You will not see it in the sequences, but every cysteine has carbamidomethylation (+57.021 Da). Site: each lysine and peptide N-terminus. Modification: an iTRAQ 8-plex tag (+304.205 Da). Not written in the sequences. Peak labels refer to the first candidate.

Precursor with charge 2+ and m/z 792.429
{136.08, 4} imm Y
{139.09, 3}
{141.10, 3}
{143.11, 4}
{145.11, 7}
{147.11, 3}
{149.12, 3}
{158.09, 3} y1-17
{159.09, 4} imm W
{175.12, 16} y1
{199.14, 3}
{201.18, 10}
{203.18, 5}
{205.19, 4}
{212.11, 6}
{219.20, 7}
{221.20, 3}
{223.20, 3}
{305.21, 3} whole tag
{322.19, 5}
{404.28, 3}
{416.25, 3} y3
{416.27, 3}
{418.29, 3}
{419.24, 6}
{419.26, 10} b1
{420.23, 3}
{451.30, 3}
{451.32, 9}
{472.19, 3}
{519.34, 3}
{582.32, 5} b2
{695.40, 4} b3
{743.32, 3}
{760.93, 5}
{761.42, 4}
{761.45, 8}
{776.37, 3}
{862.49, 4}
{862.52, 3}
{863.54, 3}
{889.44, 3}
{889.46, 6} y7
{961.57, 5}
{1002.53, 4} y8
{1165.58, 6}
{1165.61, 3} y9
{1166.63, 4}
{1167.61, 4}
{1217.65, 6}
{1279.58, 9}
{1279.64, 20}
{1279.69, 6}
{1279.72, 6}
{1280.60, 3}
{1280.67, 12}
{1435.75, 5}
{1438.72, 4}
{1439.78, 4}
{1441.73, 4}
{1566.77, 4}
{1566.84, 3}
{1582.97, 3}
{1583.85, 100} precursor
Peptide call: NYISAWELQR (prob. 0.99)
Mods: only the fixed ones; Matched intensity: 40%; Bonds covered: 5 of 9; Protein match: WD repeat-containing protein 18 (WDR18, A0ABI8A818); Residues: 60-69; Taxon: Felis catus; Residues the ladder does not order: S4-E7, L8-Q9

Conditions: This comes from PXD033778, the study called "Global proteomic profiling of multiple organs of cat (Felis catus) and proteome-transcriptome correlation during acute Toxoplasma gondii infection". Sample species: Felis catus. Recorded for this sample: time: 7 days post-infection. Enzyme: trypsin. Data were collected on TripleTOF 5600.